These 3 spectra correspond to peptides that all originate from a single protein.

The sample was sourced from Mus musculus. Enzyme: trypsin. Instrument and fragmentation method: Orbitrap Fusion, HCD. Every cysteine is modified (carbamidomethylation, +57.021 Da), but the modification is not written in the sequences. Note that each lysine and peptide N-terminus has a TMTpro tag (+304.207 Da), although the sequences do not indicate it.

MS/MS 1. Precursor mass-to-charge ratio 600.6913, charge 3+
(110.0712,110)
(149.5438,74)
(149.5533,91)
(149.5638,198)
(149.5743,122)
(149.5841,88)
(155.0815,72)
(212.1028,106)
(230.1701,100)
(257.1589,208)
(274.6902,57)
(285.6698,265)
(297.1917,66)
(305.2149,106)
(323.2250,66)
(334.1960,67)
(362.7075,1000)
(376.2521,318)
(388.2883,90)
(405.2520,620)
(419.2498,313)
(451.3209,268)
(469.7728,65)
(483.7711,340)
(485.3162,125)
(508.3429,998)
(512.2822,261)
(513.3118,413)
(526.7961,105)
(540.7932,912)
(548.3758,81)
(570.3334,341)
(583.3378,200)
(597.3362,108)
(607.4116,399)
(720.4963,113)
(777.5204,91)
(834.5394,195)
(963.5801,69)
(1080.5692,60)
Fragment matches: {"y1 +K": 451.3209, "y2 +G": 508.3429, "y3 +V": 607.4116, "y4 +L": 720.4963, "y5 +G": 777.5204, "y6 +G": 834.5394, "y7 +E": 963.5801, "b1 +A": 376.2521, "b2 +H": 513.3118, "b2++": 257.1589, "b3 +G": 570.3334, "b3++": 285.6698, "b4++ +P": 334.1960, "b5++ +G": 362.7075, "b6++ +L": 419.2498, "b7++ +E": 483.7711, "b8++ +G": 512.2822, "b9 +G": 1080.5692, "b9++": 540.7932, "b10++ +L": 597.3362, "a2": 485.3162, "internal GP": 155.0815, "internal GPG": 212.1028, "imm. H": 110.0712, "tag ion": 305.2149}
ID: AHGPGLEGGLVGK (confidence 99%)

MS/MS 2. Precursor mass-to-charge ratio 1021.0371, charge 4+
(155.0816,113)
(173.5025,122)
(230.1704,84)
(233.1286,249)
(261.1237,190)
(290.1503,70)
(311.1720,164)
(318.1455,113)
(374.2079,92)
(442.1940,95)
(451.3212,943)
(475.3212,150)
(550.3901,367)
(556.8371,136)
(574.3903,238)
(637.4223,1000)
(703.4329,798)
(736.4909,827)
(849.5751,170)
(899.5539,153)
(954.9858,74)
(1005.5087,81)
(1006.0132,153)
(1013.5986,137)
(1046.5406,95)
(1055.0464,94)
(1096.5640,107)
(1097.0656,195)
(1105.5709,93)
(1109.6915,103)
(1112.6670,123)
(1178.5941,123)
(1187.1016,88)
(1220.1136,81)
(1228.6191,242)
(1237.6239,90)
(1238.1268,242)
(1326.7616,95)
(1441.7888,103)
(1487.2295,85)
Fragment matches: {"y1 +K": 451.3212, "y2 +V": 550.3901, "y3 +S": 637.4223, "y4 +V": 736.4909, "y5 +I": 849.5751, "y7 +PY": 1109.6915, "b2 +GL": 475.3212, "b3 +V": 574.3903, "b4 +E": 703.4329, "b6 +PV": 899.5539, "b7 +N": 1013.5986, "b8 +V": 1112.6670, "b10 +VD": 1326.7616, "b11 +N[Deamidated]": 1441.7888, "b16++": 954.9858, "b17++ +T": 1005.5087, "b18++ +V": 1055.0464, "b19++ +T": 1105.5709, "b20++ +Y": 1187.1016, "b21++ +T": 1237.6239, "b18-NH3++": 1046.5406, "b19-H2O++": 1096.5640, "b19-NH3++": 1097.0656, "b20-NH3++": 1178.5941, "b21-H2O++": 1228.6191, "internal GP": 155.0816, "internal PY-CO": 233.1286, "internal PY": 261.1237, "internal PVN": 311.1720, "internal GPY": 318.1455, "internal PYI": 374.2079, "internal PSQE": 442.1940, "b17++ M+1": 1006.0132, "b21++ M+1": 1238.1268}
ID: GLVEPVNVVDN[Deamidated]GDGTHTVTYTPSQEGPYIVSVK (confidence 95%)

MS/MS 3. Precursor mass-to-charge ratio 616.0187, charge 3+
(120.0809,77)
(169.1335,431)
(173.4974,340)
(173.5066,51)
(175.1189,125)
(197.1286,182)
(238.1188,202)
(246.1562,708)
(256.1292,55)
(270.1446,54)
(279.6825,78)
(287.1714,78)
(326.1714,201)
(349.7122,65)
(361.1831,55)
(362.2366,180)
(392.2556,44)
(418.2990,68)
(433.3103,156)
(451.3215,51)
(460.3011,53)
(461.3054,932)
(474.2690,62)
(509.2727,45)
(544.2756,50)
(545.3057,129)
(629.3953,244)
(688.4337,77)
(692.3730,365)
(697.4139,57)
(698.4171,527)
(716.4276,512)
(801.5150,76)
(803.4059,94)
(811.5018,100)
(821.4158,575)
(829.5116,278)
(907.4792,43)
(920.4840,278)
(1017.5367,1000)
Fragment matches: {"y1 +R": 175.1189, "y2 +A": 246.1562, "y3 +D": 361.1831, "y4 +I": 474.2690, "y5 +A": 545.3057, "y6 +F": 692.3730, "y7 +E": 821.4158, "y8 +V": 920.4840, "y9 +P": 1017.5367, "y9++": 509.2727, "b1 +G": 362.2366, "b2 +V": 461.3054, "b4 +PA": 629.3953, "b5 +S": 716.4276, "b6 +L": 829.5116, "y7-H2O": 803.4059, "b5-H2O": 698.4171, "b6-H2O": 811.5018, "a2": 433.3103, "a5": 688.4337, "a6": 801.5150, "internal VP-CO": 169.1335, "internal VP": 197.1286, "internal PAS-H2O": 238.1188, "internal PAS": 256.1292, "internal PVE": 326.1714, "internal PVEFA": 544.2756, "imm. F": 120.0809}
ID: GVPASLPVEFAIDAR (confidence 99%)

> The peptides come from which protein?
Filamin-B (Flnb, Q80X90).